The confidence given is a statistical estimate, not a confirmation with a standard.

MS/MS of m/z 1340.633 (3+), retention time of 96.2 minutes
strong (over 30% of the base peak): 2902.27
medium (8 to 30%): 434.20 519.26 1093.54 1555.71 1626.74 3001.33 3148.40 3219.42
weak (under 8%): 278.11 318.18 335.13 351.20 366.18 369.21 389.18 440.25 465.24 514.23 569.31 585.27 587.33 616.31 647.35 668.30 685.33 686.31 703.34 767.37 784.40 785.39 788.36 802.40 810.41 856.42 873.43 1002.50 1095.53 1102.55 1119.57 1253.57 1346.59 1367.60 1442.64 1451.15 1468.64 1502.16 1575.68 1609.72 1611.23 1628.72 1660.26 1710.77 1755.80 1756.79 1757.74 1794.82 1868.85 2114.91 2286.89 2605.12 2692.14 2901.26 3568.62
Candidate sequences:
- VGYNPATVAFVPISGFNGDNMLEASTNC[Carbamidomethyl]PWYKGWEK (confidence 90%)
Modifications: carbamidomethylation on C28
Monoisotopic mass: 4018.8658 Da
Bonds covered: 16 of 35
Protein match: Elongation factor 1-alpha (TEF, Q09069)
Order not shown by the fragments: V1-N4, P5-T7, F10-V11, P12-M21, P29-W30, G33-K36
Peak identities: 1093.54 -> y8 | 519.26 -> y4 | 1555.71 -> y12 | 1626.74 -> y13 | 434.20 -> b4 | 647.35 -> y5 | 1253.57 -> y9 | 1451.15 -> y25++ | 810.41 -> y6 | 784.40 -> b8-H2O | 1756.79 -> y14 iso1 | 585.27 -> b6-NH3 | 685.33 -> b7-H2O | 1868.85 -> y15 | 1468.64 -> y11 | 335.13 -> internal GYN | 802.40 -> b8 | 1755.80 -> y14 | 686.31 -> b7-NH3 | 856.42 -> b9-NH3 | 369.21 -> internal PATV | 2901.26 -> y25 | 1609.72 -> y28++ | 514.23 -> b5-NH3 | 873.43 -> b9 | 440.25 -> internal PATVA | 1119.57 -> b11 | 3568.62 -> y32-H2O | 1442.64 -> y25-NH3++ | 1367.60 -> y10 | 703.34 -> b7 | 785.39 -> b8-NH3 | 1102.55 -> b11-NH3 | 616.31 -> internal PISGFN | 1002.50 -> b10-H2O

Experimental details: Sample source (organism): Sordaria macrospora. Recorded for this sample: strain: R19027 (wild type); genotype: wild type; genome: PRJNA391581; material: mycelium; time: 7 days; medium: BMM liquid medium; method: trypsin digestion, pH 8. Digestion enzyme: trypsin.